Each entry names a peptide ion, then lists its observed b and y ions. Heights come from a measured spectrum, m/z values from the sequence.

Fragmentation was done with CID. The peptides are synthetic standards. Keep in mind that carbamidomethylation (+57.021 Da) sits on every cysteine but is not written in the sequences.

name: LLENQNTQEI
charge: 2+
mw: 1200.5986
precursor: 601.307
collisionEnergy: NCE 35
#peak_mz;Relative;ion
227.175;2084;b2
261.145;3438;y2
356.218;4332;b3
389.203;3669;y3
470.261;8793;b4
490.251;6520;y4
598.320;80;b5
712.362;9595;b6
732.352;1623;y6
813.410;4339;b7
846.395;6173;y7
941.469;8923;b8
975.438;300;y8
1070.511;10000;b9
1088.522;140;y9
//

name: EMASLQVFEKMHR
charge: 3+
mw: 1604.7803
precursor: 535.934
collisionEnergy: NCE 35
#peak_mz;Relative;ion
175.119;373;y1
222.113;86;y3 2+
261.090;916;b2
286.160;1078;y4 2+
312.178;462;y2
332.127;57;b3
419.159;984;b4
424.216;1943;y6 2+
443.218;1190;y3
473.750;3206;y7 2+
532.244;81;b5
537.779;4287;y8 2+
571.313;294;y4
582.292;181;b10 2+
594.321;8672;y9 2+
637.837;10000;y10 2+
647.812;410;b11 2+
660.302;105;b6
673.356;8574;y11 2+
700.356;169;y5
716.342;472;b12 2+
738.876;430;y12 2+
759.371;78;b7
847.424;171;y6
906.439;52;b8
1035.482;23;b9
//

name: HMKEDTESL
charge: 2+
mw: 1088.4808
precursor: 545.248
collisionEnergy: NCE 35
#peak_mz;Relative;ion
219.134;3167;y2
263.626;69;b4 2+
269.107;3518;b2
321.139;370;b5 2+
348.177;197;y3
371.663;789;b6 2+
397.202;977;b3
411.198;228;y7 2+
436.184;5044;b7 2+
449.224;1713;y4
479.700;10000;b8 2+
526.244;439;b4
564.251;101;y5
641.271;3540;b5
693.294;359;y6
742.319;1024;b6
821.389;4819;y7
871.361;6162;b7
952.429;3599;y8
958.393;449;b8
//

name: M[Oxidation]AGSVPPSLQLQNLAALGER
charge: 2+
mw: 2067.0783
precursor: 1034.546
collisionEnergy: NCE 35
#peak_mz;Relative;ion
304.162;8;y2
361.183;310;y3
363.133;76;b4
462.202;429;b5
474.267;285;y4
545.304;379;y5
559.254;41;b6
616.341;462;y6
656.307;38;b7
663.380;53;y12 2+
729.425;181;y7
743.339;44;b8
803.949;10000;y15 2+
843.468;290;y8
853.483;200;y16 2+
856.423;259;b9
896.999;59;y17 2+
925.510;249;y18 2+
971.527;279;y9
984.482;218;b10
1084.611;340;y10
1097.566;104;b11
1212.670;520;y11
1225.625;171;b12
1325.754;174;y12
1339.667;140;b13
1412.786;111;y13
1452.752;215;b14
1509.838;301;y14
1523.789;185;b15
1594.826;169;b16
1606.891;5537;y15
1705.960;72;y16
1707.910;357;b17
1764.931;12;b18
1792.992;34;y17
1850.013;23;y18
1893.974;68;b19
1921.050;10;y19
//

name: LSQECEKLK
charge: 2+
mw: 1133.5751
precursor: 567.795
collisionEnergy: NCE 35
#peak_mz;Relative;ion
201.123;324;b2
259.171;37;y4 2+
260.197;775;y2
329.182;161;b3
339.186;46;y5 2+
388.292;1366;y3
403.707;46;y6 2+
438.200;34;b7 2+
467.737;3098;y7 2+
494.742;45;b8 2+
511.253;10000;y8 2+
517.334;687;y4
618.255;180;b5
677.365;2542;y5
747.298;658;b6
806.408;3445;y6
875.393;865;b7
934.466;1807;y7
988.477;2395;b8
1021.498;710;y8
//

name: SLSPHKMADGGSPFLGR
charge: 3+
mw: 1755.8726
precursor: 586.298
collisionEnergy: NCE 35
#peak_mz;Relative;ion
173.116;1541;y3 2+
175.119;486;y1
201.123;1479;b2
232.140;192;y2
261.637;108;b5 2+
288.155;984;b3
295.176;3206;y5 2+
338.692;448;y6 2+
345.224;841;y3
367.203;248;y7 2+
385.208;1164;b4
391.205;218;b7 2+
426.723;694;b8 2+
453.227;228;y9 2+
484.237;5322;b9 2+
492.293;1417;y4
512.748;347;b10 2+
522.267;1865;b5
541.258;1566;b11 2+
589.346;2842;y5
618.314;983;y12 2+
633.301;298;b13 2+
650.362;308;b6
676.378;1368;y6
686.843;1963;y13 2+
706.835;1429;b14 2+
733.399;868;y7
735.370;10000;y14 2+
763.377;1158;b15 2+
778.886;8198;y15 2+
781.403;9854;b7
790.421;4531;y8
835.428;161;y16 2+
852.440;299;b8
905.448;1451;y9
967.467;271;b9
976.485;316;y10
1024.488;475;b10
1081.510;212;b11
1107.525;147;y11
1168.542;746;b12
1235.620;38;y12
1265.594;62;b13
//